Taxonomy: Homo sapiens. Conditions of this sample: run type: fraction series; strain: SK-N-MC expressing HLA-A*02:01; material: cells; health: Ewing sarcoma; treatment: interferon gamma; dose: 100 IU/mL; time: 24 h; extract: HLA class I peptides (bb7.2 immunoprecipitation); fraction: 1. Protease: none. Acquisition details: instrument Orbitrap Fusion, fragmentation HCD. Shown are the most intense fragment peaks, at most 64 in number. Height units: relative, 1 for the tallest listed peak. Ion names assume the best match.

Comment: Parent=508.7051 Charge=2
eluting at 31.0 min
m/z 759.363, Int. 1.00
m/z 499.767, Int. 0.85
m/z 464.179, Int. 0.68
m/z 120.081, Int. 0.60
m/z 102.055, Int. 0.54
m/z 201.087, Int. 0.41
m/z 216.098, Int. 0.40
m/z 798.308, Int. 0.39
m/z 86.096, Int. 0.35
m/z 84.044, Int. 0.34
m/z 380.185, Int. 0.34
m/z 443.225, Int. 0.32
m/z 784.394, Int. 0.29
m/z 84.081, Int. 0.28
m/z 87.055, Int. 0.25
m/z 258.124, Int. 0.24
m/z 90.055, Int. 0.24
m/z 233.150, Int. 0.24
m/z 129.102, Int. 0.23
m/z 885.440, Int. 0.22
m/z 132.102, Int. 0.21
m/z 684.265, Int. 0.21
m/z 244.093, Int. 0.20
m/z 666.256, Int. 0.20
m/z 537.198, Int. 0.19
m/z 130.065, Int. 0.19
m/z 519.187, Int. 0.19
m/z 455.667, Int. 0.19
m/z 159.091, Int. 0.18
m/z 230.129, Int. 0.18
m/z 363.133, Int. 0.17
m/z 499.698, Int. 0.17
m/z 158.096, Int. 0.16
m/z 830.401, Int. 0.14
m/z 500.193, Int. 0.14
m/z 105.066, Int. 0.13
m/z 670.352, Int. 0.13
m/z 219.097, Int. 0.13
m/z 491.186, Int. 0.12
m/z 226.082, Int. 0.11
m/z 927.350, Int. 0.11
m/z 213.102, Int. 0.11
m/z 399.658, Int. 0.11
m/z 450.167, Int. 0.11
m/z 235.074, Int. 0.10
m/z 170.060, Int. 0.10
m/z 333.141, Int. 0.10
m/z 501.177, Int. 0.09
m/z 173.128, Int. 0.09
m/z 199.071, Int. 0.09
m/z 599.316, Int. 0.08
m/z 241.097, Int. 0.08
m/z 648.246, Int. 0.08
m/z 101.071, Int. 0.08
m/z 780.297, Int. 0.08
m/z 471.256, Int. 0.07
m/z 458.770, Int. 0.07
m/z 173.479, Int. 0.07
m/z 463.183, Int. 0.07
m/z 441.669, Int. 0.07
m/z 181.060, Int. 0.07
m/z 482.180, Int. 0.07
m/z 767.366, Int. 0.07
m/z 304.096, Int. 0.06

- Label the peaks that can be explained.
  90.055 = y1 +A | 219.097 = y2 +E | 333.141 = y3 +N | 216.098 = b2 +SQ | 363.133 = b3 +M[+15.9949] | 450.167 = b4 +S | 537.198 = b5 +S | 684.265 = b6 +F | 798.308 = b7 +N | 927.350 = b8 +E | 201.087 = y2-18 | 463.183 = y4-17 | 199.071 = b2-17 | 519.187 = b5-18 | 666.256 = b6-18 | 780.297 = b7-18 | 499.698 = p-18^2 | 500.193 = p-17^2 | 84.044 = immonium E-18 | 87.055 = immonium N | 101.071 = immonium Q | 102.055 = immonium E | 120.081 = immonium F

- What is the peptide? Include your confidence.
  SQM[+15.9949]SSFNEA
P(correct): 0.99

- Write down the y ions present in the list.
  y1, y2 and y3.

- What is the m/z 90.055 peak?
  The annotation at m/z 90.055 is y1, which stands for the last residue (A), charge 1+.

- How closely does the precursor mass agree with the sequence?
  Computed m/z 508.7031, giving +3.9 ppm error.

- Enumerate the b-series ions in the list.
  b2, b3, b4, b5, b6, b7 and b8.